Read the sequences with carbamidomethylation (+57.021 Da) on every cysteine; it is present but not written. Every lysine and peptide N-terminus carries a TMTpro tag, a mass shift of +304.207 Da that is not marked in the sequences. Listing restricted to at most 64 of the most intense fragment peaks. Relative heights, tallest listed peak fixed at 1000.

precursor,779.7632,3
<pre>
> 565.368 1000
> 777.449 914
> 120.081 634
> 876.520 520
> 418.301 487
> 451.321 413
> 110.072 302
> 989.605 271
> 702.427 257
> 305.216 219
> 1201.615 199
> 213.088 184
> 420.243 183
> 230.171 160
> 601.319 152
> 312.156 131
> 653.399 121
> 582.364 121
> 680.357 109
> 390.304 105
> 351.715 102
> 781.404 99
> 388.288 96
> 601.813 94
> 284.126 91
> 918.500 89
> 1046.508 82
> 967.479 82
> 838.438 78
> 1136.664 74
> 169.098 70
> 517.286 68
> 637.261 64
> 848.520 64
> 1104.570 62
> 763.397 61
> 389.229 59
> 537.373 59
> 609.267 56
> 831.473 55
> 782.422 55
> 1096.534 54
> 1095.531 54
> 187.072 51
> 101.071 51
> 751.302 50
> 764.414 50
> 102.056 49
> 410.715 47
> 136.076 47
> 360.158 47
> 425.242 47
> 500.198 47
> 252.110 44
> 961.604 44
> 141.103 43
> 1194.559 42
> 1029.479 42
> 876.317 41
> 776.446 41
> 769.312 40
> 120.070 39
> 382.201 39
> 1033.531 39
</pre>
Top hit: LFPDVLFPADSEHNK - very high
Share of listed intensity explained: 77%; Bonds covered: 13 of 14; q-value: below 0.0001; Protein: Mitogen-activated protein kinase 8 (Mapk8, Q91Y86); Species: Mus musculus; Measured neutral mass: 2336.268 Da; Order not fixed by the main ion series: H13-N14
Peak annotations:
mz,ion
451.321,y1
702.427,y3
351.715,y3++
831.473,y4
918.500,y5
1033.531,y6
1104.570,y7
1201.615,y8
601.319,y8++
838.438,y12++
418.301,b1
565.368,b2
777.449,b4
876.520,b5
989.605,b6
1136.664,b7
390.304,a1
537.373,a2
848.520,a5
961.604,a6
141.103,int(PA-CO)
169.098,int(PA)
187.072,int(AD)
213.088,int(PD)
252.110,int(HN)
284.126,int(PAD)
312.156,int(PDV)
360.158,int(FPD)
425.242,int(PDVL)
500.198,int(PADSE)
637.261,int(PADSEH)
102.056,Imm-E
110.072,Imm-H
120.081,Imm-F
305.216,cleaved tag
Likely co-fragmented peptide: DPYTGEQISLFQAMK [z=3] - y2 582.364, y3 653.399, b3 680.357, b4 781.404, b6 967.479, b7 1095.531

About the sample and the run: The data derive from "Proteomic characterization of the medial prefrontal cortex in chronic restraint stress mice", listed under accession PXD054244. Origin (species): Mus musculus. Experimental condition: material: medial prefrontal cortex. The peptides result from digestion with trypsin. MS used: Orbitrap Fusion Lumos.